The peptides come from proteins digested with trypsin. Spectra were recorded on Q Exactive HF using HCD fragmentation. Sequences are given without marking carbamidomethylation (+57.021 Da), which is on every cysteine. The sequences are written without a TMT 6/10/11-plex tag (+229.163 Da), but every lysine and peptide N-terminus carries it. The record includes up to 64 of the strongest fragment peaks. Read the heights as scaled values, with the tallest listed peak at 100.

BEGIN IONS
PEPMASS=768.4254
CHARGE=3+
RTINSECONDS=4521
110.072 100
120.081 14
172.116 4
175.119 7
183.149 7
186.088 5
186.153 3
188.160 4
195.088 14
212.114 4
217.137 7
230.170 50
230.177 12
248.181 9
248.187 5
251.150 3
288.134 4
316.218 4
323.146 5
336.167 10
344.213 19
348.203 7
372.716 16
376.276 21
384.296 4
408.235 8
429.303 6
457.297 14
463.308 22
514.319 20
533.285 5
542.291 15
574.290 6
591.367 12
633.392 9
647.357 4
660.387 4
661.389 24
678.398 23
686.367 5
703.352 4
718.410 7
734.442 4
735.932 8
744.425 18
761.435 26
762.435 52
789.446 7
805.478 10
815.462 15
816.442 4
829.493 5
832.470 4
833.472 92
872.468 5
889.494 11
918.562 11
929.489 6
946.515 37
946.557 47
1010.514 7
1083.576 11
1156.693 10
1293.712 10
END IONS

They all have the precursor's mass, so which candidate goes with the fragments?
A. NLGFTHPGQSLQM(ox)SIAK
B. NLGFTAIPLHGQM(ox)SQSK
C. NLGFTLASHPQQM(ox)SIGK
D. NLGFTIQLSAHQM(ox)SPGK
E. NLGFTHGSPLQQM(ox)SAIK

The peptide is NLGFTAIPLHGQM(ox)SQSK (B).

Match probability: 0.99
Peak annotations: imm. H at 110.072, b6 at 833.472, b5 at 762.435, whole tag at 230.170, b7 at 946.557, y7-64 at 946.515, y5-64 at 761.435, b4 at 661.389, y4 at 678.398, y2 at 463.308, y1 at 376.276, b3 at 514.319, b1 at 344.213, b5-18 at 744.425, b6-18 at 815.462, y8-64(2+) at 542.291, imm. F at 120.081, internal HG at 195.088, b2 at 457.297, y3 at 591.367, y8-64 at 1083.576, a7 at 918.562, y6-64 at 889.494, b9 at 1156.693, a6 at 805.478, y10-64 at 1293.712, a4 at 633.392, internal PLH at 348.203, y7 at 1010.514, a2 at 429.303, y8(2+) at 574.290, internal HGQ at 323.146, internal GQ at 186.088, internal PLHGQ at 533.285, a1 at 316.218, a5 at 734.442, y4-18 at 660.387, b6-17 at 816.442, internal LH at 251.150